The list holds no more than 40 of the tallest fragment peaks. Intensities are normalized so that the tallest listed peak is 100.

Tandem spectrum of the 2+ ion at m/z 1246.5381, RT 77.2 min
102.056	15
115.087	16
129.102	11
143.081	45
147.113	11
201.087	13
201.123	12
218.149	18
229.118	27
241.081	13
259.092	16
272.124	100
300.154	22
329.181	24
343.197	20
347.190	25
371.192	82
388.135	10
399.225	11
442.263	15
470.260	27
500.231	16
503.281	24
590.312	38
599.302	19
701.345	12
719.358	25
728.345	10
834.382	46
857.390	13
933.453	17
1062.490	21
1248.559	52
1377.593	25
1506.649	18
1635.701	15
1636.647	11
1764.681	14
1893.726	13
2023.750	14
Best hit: AAEVVEEEEEEGEEVDESGVEAK
Match probability: 0.99
Formula: C101H158N24O49
Theoretical neutral mass: 2491.0609 Da
Precursor mass error: +0.3 ppm
Protein: NAC-A/B domain-containing protein (D9Q98_000737, A0A9D4TYU6)
Annotated peaks:
m/z 102.056: immonium E
m/z 115.087: a2
m/z 129.102: y1-18
m/z 143.081: b2
m/z 147.113: y1
m/z 201.087: int AE
m/z 201.123: y2-17
m/z 218.149: y2
m/z 229.118: int EV
m/z 241.081: int EE-18
m/z 259.092: int EE
m/z 272.124: b3
m/z 300.154: int AEV
m/z 329.181: y3-18
m/z 343.197: a4
m/z 347.190: y3
m/z 371.192: b4
m/z 388.135: int EEE
m/z 399.225: int AEVV
m/z 442.263: a5
m/z 470.260: b5
m/z 503.281: y5
m/z 590.312: y6
m/z 599.302: b6
m/z 701.345: y7-18
m/z 719.358: y7
m/z 728.345: b7
m/z 834.382: y8
m/z 857.390: b8
m/z 933.453: y9
m/z 1062.490: y10
m/z 1248.559: y12
m/z 1377.593: y13
m/z 1506.649: y14
m/z 1635.701: y15

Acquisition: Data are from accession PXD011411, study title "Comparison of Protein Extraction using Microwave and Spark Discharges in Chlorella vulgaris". The biological source of the sample is Chlorella vulgaris. Sample details: material: whole cells; treatment: spark discharge; extract: pellet; time: directly processed. Enzyme: trypsin. Spectra were recorded on Q Exactive using HCD fragmentation.